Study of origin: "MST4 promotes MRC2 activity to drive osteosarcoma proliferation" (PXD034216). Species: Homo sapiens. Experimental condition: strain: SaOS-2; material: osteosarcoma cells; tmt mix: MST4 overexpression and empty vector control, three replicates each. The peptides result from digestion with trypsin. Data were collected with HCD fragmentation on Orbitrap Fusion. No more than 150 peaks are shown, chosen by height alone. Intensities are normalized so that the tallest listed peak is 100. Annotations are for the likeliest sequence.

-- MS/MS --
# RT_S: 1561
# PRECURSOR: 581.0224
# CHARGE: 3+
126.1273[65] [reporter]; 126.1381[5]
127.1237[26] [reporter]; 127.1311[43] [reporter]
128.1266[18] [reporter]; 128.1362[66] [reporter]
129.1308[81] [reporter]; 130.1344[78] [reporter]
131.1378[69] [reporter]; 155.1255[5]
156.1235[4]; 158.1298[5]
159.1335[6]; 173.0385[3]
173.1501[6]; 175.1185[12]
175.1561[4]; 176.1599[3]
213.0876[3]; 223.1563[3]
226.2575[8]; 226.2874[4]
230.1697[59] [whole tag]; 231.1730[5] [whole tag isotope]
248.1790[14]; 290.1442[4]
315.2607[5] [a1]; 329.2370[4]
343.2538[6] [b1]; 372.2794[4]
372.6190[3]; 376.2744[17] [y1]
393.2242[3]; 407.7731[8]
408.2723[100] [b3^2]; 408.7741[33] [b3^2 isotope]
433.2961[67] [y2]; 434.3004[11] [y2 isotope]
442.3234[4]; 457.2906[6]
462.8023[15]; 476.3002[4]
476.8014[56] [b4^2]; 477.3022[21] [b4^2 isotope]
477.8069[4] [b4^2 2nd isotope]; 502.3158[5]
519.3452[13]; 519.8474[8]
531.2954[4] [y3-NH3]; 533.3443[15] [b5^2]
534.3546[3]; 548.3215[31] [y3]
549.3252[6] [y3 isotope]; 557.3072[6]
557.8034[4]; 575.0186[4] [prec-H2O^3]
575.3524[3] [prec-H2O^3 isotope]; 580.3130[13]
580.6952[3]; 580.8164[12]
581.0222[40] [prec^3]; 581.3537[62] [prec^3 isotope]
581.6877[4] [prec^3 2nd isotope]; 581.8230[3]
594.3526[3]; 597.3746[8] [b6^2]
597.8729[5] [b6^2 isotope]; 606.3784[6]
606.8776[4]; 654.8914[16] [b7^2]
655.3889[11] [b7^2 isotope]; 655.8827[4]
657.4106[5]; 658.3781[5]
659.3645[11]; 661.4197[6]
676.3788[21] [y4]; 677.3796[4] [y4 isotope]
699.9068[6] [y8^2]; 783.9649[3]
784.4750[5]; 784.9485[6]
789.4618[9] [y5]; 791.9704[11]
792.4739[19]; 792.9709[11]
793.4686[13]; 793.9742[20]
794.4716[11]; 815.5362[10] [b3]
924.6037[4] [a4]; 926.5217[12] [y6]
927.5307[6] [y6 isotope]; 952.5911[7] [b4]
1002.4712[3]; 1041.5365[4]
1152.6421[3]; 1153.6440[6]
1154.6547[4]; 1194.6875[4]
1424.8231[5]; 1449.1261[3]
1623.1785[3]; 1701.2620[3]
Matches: {"(tmt)-IK(tmt)DHIQN(deam)GK(tmt)": "confident, 99%"}
PTMs: a TMT 6/10/11-plex tag on the N-terminus, a TMT 6/10/11-plex tag on K2, deamidation on N7 and a TMT 6/10/11-plex tag on K9; Mass error: -2.8 ppm; Bond coverage: 7 of 8; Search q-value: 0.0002; Protein match: Nucleolar RNA helicase 2 (DDX21, Q9NR30); Residues: 319-327; Species: Homo sapiens